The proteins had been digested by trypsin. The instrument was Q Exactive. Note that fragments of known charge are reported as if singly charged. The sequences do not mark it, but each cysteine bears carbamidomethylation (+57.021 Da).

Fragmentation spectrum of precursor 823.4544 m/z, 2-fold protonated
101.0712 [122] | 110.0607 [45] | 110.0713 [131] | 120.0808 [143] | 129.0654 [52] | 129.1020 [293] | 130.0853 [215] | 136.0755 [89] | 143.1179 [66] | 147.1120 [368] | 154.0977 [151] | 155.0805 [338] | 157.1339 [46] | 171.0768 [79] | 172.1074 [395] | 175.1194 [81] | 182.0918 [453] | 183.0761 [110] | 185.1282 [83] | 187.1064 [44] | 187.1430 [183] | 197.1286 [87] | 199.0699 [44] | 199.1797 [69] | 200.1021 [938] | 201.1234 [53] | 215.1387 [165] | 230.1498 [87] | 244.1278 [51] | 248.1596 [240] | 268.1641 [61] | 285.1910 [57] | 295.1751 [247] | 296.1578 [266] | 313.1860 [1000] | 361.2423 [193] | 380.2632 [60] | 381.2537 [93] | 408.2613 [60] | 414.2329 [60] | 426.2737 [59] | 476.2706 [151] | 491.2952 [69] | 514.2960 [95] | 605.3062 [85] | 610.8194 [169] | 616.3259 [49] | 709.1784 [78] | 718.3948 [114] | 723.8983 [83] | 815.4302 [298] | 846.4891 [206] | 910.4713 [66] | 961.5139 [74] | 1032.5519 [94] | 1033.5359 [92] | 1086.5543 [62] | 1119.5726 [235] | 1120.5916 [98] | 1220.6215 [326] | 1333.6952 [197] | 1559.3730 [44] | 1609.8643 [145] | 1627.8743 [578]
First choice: QAILTSADKLEDLTK, firm, 99%
Formula: C71H124N18O26 | Theoretical neutral mass: 1644.8934 Da | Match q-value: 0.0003 | Observed mass: 1644.894 Da | Residues the ladder does not order: Q1-A2
Fragment matches:
101.0712	a1+
129.1020	y1-H2O+
130.0853	y1-NH3+
147.1120	y1+
157.1339	int AI-CO
172.1074	a2+
182.0918	b2-H2O+
183.0761	b2-NH3+
185.1282	int AI
187.1430	int LT-CO
197.1286	int LT-H2O
200.1021	b2+
215.1387	int LT
230.1498	y2-H2O+
244.1278	int DK
248.1596	y2+
285.1910	a3+
295.1751	b3-H2O+
296.1578	b3-NH3+
313.1860	b3+
361.2423	y3+
408.2613	b4-H2O+
426.2737	b4+
476.2706	y4+
605.3062	y5+
610.8194	y11++
718.3948	y6+
723.8983	y13++
846.4891	y7+
961.5139	y8+
1032.5519	y9+
1119.5726	y10+
1220.6215	y11+